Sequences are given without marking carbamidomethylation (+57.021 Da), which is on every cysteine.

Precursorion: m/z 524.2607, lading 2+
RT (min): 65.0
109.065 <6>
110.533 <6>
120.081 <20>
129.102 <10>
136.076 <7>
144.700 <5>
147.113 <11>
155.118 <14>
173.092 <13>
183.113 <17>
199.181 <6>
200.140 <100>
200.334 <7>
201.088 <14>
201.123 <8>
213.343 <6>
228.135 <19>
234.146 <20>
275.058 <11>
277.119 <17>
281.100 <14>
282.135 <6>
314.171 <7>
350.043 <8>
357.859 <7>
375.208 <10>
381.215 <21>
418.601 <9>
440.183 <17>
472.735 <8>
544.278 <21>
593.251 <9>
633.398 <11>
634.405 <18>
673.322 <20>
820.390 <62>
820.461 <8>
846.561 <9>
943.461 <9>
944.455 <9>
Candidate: NLFEYFSK
Confidence in the match: very strong, 99%
Elemental formula: C51H70N10O14; Matched intensity: 59%; Cleavages seen: 6 of 7; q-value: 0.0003; Protein: Sel1 repeat-containing protein, putative (PBANKA_0301900, A0A509ABY4); Residues: 905-912; Stretches of unproven order: N1-L2
Ions assigned:
200.140  a2
820.390  y6
544.278  y4
381.215  y3
234.146  y2
673.322  y5
120.081  imm(F)
228.135  b2
440.183  int FEY
277.119  int FE
147.113  y1
375.208  b3
129.102  y1-18
136.076  imm(Y)

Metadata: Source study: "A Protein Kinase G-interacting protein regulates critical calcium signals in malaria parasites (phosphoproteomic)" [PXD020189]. Organism: Plasmodium berghei ANKA. Experimental condition: strain: ANKA. Peptides were produced with trypsin as the protease. What were the spectra measured on? Orbitrap Fusion Lumos.